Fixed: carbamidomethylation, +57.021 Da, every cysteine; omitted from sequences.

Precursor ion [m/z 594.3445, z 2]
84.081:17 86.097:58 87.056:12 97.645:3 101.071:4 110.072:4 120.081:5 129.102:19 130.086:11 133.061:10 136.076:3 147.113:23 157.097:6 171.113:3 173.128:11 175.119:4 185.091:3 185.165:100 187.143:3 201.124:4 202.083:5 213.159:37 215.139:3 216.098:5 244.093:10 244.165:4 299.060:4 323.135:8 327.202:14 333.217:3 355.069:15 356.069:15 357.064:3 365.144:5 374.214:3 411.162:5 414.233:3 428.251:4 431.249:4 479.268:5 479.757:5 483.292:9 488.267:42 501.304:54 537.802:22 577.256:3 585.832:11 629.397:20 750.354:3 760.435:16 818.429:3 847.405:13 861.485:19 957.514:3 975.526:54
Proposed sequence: LVNTMKPGSIK [confident, 99%]
Modifications: none; Formula: C52H94N14O15S; Calculated monoisotopic mass: 1186.6744 Da; Cleavages seen: 7 of 10; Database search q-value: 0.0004; Protein: Transgelin (NEZAVI_LOCUS11602, A0A9P0HJH0); Taxon: Nezara viridula; Neutral mass: 1186.674 Da
Peaks accounted for: 147.11 -> y1, 501.30 -> y5, 629.40 -> y6, 760.44 -> y7, 861.49 -> y8, 431.25 -> y8²⁺, 975.53 -> y9, 488.27 -> y9²⁺, 537.80 -> y10²⁺, 213.16 -> b2, 327.20 -> b3, 428.25 -> b4, 129.10 -> y1-H2O, 130.09 -> y1-NH3, 483.29 -> y5-H2O, 957.51 -> y9-H2O, 479.76 -> y9-NH3²⁺, 185.17 -> a2, 585.83 -> prec-NH3²⁺, 173.13 -> int. SI-CO, 201.12 -> int. SI, 216.10 -> int. NT, 84.08 -> K-NH3 immonium, 86.10 -> L/I immonium, 87.06 -> N immonium

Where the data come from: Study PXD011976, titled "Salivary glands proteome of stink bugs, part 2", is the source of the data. The sample under study is from Nezara viridula. Sample details: material: salivary glands; sex and stage: mature female; extract: soluble protein extract, trypsin digest. Digestion of the proteins employed trypsin. Instrument | Q Exactive Plus.